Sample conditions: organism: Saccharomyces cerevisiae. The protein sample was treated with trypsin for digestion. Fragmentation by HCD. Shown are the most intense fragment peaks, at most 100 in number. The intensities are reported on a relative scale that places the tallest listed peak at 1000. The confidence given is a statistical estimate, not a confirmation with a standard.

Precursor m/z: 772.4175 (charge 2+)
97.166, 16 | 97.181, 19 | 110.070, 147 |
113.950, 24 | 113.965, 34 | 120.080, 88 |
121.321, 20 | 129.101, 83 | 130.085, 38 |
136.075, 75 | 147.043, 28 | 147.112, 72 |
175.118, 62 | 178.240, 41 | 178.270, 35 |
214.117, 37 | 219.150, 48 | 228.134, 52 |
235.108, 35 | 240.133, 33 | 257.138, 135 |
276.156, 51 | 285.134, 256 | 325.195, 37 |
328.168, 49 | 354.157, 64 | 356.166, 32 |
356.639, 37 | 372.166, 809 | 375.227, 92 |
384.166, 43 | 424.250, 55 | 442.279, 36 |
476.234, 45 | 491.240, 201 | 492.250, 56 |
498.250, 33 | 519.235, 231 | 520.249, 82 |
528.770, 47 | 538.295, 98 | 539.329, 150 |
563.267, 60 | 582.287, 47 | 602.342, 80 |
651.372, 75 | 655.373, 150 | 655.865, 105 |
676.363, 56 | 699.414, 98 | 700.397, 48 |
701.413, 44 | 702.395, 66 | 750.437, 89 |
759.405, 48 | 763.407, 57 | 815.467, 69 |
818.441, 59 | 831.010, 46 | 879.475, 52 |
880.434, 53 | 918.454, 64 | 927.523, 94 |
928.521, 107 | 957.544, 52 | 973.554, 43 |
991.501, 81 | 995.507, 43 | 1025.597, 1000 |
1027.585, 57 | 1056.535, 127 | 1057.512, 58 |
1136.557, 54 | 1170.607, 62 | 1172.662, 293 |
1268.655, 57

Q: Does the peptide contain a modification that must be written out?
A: Negative.

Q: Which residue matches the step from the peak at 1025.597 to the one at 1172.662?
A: Measured gap 147.065 versus residue mass 147.068: a match to phenylalanine (F).

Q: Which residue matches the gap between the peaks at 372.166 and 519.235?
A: Between the peaks lies a gap of 147.069, matching phenylalanine (F), for which the residue mass is 147.068.

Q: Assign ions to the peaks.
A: 147.112 y1; 276.156 y2; 375.227 y3; 602.342 y5; 701.413 y6; 815.467 y7; 1025.597 y9; 1172.662 y10; 655.373 y11²⁺; 235.108 b2; 372.166 b3; 519.235 b4; 1056.535 b9; 528.770 b9²⁺; 1268.655 b11; 129.101 y1-H2O; 130.085 y1-NH3; 354.157 b3-H2O; 520.249 b9-NH3²⁺; 491.240 a4; 763.407 parent-H2O²⁺; 214.117 int NV; 228.134 int IN; 257.138 int HF-CO; 285.134 int HF; 538.295 int PINVN; 110.070 imm(H); 120.080 imm(F); 136.075 imm(Y)

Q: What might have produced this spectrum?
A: YAHFPINVNIVEK
Confidence: almost certain, 99%
Competing matches: none close